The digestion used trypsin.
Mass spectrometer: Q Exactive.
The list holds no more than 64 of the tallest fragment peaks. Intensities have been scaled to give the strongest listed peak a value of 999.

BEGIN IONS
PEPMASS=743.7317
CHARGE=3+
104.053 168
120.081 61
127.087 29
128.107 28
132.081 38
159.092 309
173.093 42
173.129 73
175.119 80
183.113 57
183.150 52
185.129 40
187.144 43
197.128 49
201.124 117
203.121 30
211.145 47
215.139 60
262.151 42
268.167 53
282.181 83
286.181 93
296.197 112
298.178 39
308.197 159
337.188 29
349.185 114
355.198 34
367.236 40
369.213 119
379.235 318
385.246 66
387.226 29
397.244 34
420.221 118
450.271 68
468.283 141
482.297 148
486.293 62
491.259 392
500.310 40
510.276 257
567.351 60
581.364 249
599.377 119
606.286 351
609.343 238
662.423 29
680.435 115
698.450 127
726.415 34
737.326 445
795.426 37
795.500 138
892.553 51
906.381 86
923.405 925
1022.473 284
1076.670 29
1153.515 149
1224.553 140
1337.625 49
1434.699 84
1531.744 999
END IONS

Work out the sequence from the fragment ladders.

The 3+ precursor at m/z 743.7317 corresponds to a neutral mass of 2228.173 Da.

y series, reading in from the C-terminus, initial value water plus a proton (19.018):
y1 175.119: +156.101 = R
y2 262.151: +87.032 = S
y3 349.185: +87.034 = S
y4 420.221: +71.036 = A
y5 491.259: +71.038 = A
y6 606.286: +115.027 = D
y7 737.326: +131.040 = M
y8 923.405: +186.079 = W
y9 1022.473: +99.068 = V
y10 1153.515: +131.042 = M
y11 1224.553: +71.038 = A
y12 1337.625: +113.072 = L/I
y14 1531.744: +194.119 = a gap consistent with P + P
Intact peptide (MH+) less the final y ion: 697.44 = an unresolved gap

Here is the b series, read from the N-terminus and starting from a proton (1.007):
b2 201.124: +200.117 = a gap (could be L/I + S, or T + V, in either order)
b ion 486.293: +285.169 = an unresolved gap
b ion 599.377: +113.084 = L/I
b ion 698.450: +99.073 = V
b ion 795.500: +97.050 = P
b ion 892.553: +97.053 = P
b ion 1076.670: +184.117 = a gap (could be A + L/I, in either order)

These singly charged ions give only part of the sequence: [200.117 Da][285.169 Da]LVPPLAMVWMDAASSR. Any L could be I.

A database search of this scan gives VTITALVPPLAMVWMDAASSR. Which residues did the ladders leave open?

VT accounts for the 200.117 gap (calc. 200.116).
ITA accounts for the 285.169 gap (calc. 285.169).
Its calculated mass is 2228.170 Da, and the precursor gives 2228.173.

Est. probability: 0.99
Peak assignments: 175.119 is y1 | 262.151 is y2 | 349.185 is y3 | 420.221 is y4 | 491.259 is y5 | 606.286 is y6 | 737.326 is y7 | 923.405 is y8 | 1022.473 is y9 | 1153.515 is y10 | 1224.553 is y11 | 1337.625 is y12 | 1434.699 is y13 | 1531.744 is y14 | 201.124 is b2 | 486.293 is b5 | 599.377 is b6 | 698.450 is b7 | 795.500 is b8 | 892.553 is b9 | 1076.670 is b11 | 906.381 is y8-NH3 | 183.113 is b2-H2O | 296.197 is b3-H2O | 397.244 is b4-H2O | 468.283 is b5-H2O | 581.364 is b6-H2O | 680.435 is b7-H2O | 173.129 is a2 | 173.093 is int. TA | 183.150 is int. PL-CO | 185.129 is int. AL | 187.144 is int. TI-CO | 197.128 is int. VP | 211.145 is int. PL | 215.139 is int. TI | 282.181 is int. PLA | 308.197 is int. PPL | 379.235 is int. PPLA | 385.246 is int. TALV | 387.226 is int. TITA | 510.276 is int. PPLAM | 609.343 is int. PPLAMV | 104.053 is immonium M | 159.092 is immonium W